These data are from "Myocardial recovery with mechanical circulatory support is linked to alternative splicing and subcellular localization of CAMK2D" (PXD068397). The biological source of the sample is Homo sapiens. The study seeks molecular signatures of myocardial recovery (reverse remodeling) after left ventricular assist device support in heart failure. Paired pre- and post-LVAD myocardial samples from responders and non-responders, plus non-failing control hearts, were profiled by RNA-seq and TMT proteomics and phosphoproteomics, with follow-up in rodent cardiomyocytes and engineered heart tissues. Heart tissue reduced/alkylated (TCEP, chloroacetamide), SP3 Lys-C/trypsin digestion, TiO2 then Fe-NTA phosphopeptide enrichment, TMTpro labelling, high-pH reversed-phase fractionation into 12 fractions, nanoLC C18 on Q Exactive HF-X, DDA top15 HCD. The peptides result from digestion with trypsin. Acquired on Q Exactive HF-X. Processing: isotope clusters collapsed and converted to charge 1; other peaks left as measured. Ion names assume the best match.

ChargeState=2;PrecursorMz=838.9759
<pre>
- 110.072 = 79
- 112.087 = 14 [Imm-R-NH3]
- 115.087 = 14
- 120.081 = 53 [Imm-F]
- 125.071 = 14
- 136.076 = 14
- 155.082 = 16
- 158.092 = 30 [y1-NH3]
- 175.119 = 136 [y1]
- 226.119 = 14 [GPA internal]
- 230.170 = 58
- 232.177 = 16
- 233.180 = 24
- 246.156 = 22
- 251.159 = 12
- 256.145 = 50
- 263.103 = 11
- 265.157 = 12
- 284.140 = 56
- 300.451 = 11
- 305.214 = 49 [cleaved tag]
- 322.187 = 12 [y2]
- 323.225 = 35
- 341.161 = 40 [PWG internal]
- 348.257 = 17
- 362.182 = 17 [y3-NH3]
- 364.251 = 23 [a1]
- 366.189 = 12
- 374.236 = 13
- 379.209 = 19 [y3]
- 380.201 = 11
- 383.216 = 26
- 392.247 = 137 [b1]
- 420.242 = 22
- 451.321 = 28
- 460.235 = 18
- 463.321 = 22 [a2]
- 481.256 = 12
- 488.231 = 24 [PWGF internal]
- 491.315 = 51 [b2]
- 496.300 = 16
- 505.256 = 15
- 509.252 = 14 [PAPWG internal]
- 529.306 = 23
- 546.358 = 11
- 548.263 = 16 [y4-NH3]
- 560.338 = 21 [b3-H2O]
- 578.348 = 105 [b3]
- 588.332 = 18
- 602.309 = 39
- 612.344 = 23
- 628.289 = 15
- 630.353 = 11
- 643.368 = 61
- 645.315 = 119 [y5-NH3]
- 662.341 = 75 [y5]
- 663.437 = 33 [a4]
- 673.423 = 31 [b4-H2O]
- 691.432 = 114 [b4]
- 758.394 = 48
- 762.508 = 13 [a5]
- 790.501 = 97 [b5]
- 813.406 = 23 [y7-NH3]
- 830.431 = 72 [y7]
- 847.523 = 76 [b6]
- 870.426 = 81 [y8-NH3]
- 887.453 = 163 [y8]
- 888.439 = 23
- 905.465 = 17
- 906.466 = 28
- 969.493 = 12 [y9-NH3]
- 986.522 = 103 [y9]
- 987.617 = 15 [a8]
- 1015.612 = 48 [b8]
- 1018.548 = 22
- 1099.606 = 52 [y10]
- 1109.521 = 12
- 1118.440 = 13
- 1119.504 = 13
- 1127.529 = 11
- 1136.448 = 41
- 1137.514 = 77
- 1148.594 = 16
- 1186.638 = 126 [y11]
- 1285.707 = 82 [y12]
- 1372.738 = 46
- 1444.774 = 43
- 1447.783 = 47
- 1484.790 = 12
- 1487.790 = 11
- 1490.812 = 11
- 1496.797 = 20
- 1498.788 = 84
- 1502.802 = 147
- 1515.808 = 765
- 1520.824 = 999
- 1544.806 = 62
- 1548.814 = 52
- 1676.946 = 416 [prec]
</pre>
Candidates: {"(tmtpro)-SVSLVGPAPWGFR": 0.99}
Calculated mass: 1675.9371 Da | Explained intensity: 42% | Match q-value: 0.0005 | Source protein: PDZ and LIM domain protein 5 (PDLIM5, Q96HC4) | Taxon: Homo sapiens | Measured neutral mass: 1675.937 Da | Stretches of unproven order: P7-A8, P9-W10